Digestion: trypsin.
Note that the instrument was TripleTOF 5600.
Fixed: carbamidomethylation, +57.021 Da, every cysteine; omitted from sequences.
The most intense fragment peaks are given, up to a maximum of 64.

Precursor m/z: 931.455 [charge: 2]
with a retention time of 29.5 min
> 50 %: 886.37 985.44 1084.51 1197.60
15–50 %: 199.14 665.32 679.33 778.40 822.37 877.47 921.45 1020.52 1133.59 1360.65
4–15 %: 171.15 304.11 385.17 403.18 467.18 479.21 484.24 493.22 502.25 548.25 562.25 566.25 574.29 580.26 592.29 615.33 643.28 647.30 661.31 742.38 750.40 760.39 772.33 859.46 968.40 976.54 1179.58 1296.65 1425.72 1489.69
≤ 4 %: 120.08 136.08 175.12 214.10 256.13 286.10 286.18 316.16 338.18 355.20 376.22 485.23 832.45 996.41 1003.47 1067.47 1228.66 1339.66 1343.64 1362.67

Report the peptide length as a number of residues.
Residue count: 16.

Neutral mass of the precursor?
Take the m/z, subtract 1.00728, multiply what remains by 2, and you get 1860.895 Da.

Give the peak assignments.
175.12	y1+
643.28	y5+
772.33	y6+
886.37	y7+
985.44	y8+
493.22	y8++
1084.51	y9+
1197.60	y10+
1360.65	y11+
1489.69	y12+
199.14	b2+
286.18	b3+
502.25	b5+
665.32	b6+
778.40	b7+
877.47	b8+
976.54	b9+
822.37	y7-CH4SO+
921.45	y8-CH4SO+
1020.52	y9-CH4SO+
1133.59	y10-CH4SO+
1179.58	y10-H2O+
484.24	b5-H2O+
647.30	b6-H2O+
760.39	b7-H2O+
859.46	b8-H2O+
171.15	a2+
750.40	a7+
286.10	SSE-H2O internal
304.11	SSE internal
376.22	YLV internal
403.18	VSSE internal
136.08	imm Y

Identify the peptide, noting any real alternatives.
VVSSEYLVVNEGTM(ox)YR
Probability correct: 99%
Other candidates: nothing close

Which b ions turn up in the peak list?
b2, b3, b5, b6, b7, b8 and b9.

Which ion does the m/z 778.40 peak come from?
It is b7+ at m/z 778.40: the first 7 residues (VVSSEYL), charge 1+.

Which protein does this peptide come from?
Cysteine proteinase inhibitor 5-like (E5676_scaffold48614G00010, A0A5A7UB42), residues 60 to 75.